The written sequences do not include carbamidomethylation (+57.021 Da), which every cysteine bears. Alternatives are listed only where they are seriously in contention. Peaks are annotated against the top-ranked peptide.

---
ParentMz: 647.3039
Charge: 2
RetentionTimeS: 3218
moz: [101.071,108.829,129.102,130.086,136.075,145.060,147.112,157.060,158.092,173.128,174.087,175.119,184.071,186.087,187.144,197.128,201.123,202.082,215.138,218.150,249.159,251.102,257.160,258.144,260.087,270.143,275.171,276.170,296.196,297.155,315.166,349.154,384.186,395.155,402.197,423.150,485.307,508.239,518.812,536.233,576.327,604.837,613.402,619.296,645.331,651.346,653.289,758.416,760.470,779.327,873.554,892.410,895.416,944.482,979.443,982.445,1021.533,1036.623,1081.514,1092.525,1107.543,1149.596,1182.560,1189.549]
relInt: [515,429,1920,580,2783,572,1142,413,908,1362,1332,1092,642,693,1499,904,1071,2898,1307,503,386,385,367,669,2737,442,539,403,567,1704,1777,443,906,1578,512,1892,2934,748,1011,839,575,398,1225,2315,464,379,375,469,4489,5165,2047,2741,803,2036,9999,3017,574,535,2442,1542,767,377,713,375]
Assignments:
mz,ion
175.119,y1
619.296,y5
779.327,y6
892.410,y7
979.443,y8
1092.525,y9
202.082,b2
315.166,b3
402.197,b4
158.092,y1-NH3
184.071,b2-H2O
297.155,b3-H2O
384.186,b4-H2O
174.087,a2
Sequence: NSISLCGNCLR, 0.99
PTMs: only the fixed ones
Molecular formula: C50H88N18O18S2
Calculated mass: 1292.5965 Da
Error: -2.5 ppm
Matched intensity: 38%
Taxon: Bacteroides intestinalis
Precursor neutral mass: 1292.593 Da
Likely co-fragmented peptide: NAYGEIDNLQR [z=2] - b2 186.087, y5 645.331, y6 758.416, y8 944.482, y9 1107.543

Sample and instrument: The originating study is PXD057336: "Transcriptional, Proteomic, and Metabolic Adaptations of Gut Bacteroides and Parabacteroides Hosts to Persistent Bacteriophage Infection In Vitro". Cleavage enzyme: trypsin. Instrument: Orbitrap Exploris 480, HCD.